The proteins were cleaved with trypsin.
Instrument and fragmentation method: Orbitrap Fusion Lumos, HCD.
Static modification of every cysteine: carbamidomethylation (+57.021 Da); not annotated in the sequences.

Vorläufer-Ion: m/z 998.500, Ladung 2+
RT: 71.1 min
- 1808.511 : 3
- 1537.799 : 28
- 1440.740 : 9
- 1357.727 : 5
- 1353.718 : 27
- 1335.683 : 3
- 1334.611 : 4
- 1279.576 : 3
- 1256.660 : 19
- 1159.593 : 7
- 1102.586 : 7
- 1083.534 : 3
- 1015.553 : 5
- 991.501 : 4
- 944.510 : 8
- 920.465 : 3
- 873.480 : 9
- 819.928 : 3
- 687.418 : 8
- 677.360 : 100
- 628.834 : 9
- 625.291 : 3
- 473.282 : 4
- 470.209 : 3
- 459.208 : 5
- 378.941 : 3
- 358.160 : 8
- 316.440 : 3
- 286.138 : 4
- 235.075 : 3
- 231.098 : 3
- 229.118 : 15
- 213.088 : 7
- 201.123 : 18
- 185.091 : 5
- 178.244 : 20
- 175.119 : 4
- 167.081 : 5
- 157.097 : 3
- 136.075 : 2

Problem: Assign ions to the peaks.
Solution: 175.12 (y1 +R) | 473.28 (y4 +NAI) | 687.42 (y6 +TI) | 873.48 (y8 +GE) | 944.51 (y9 +A) | 1015.55 (y10 +A) | 1102.59 (y11 +S) | 1256.66 (y13 +PG) | 628.83 (y13++) | 1353.72 (y14 +P) | 677.36 (y14++) | 1440.74 (y15 +S) | 1537.80 (y16 +P) | 819.93 (y17++ +T) | 229.12 (b2 +DL) | 358.16 (b3 +E) | 459.21 (b4 +T) | 201.12 (a2) | 157.10 (int(PS-CO)) | 167.08 (int(PS-H2O)) | 185.09 (int(PS)) | 213.09 (int(ET-H2O)) | 231.10 (int(ET)) | 286.14 (int(TPS))

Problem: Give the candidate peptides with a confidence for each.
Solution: DLETPSPPGSAAGETINAIR
Estimated confidence: confident

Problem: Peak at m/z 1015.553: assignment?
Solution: What appears at m/z 1015.553 is y10, namely the last 10 residues (AAGETINAIR), charge 1+.

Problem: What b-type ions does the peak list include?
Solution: b2, b3 and b4.